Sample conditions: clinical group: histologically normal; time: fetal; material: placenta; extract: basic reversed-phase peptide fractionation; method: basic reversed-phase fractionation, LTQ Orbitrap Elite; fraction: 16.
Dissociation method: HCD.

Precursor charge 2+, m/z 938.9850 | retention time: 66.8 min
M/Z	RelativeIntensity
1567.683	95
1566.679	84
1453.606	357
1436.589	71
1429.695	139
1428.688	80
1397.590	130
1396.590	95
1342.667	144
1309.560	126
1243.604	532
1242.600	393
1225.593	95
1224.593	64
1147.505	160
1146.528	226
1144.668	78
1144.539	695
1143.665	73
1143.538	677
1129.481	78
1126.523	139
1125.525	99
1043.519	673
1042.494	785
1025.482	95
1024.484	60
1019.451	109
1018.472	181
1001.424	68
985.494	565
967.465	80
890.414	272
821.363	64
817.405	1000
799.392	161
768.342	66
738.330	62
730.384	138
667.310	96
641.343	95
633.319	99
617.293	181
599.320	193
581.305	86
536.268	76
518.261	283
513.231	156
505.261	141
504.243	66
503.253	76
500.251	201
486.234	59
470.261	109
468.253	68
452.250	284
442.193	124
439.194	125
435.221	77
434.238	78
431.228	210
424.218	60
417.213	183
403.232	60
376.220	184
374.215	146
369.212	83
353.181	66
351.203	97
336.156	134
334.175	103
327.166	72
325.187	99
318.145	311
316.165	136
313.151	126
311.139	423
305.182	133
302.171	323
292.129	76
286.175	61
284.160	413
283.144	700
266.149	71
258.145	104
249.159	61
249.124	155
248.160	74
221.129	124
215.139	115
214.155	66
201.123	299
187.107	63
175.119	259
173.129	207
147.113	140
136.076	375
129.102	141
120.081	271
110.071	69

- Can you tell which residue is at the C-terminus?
  Lysine, symbol K.

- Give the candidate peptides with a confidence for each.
  SLTFSVVTGPAPSQEAGTK
Reliability: 99%

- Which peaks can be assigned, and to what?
  120.081 → imm F
129.102 → y1-H2O
147.113 → y1
173.129 → a2
201.123 → b2
248.160 → y2
258.145 → internal-VTG
266.149 → internal-PAP
284.160 → b3-H2O
286.175 → internal-SVV
302.171 → b3
305.182 → y3
313.151 → internal-PSQ
316.165 → internal-FSV-H2O
318.145 → internal-TFS-H2O
327.166 → internal-TGPA
334.175 → internal-FSV
336.156 → internal-TFS
353.181 → internal-PAPS
376.220 → y4
431.228 → b4-H2O
435.221 → internal-TFSV
442.193 → internal-PSQE
505.261 → y5
513.231 → internal-PSQEA
518.261 → b5-H2O
536.268 → b5
633.319 → y6
799.392 → y8-H2O
817.405 → y8
985.494 → y10
1025.482 → y11-NH3

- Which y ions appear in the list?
  y1, y2, y3, y4, y5, y6, y8 and y10.

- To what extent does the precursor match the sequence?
  Compared with the calculated m/z (938.9862), the error amounts to -1.3 ppm.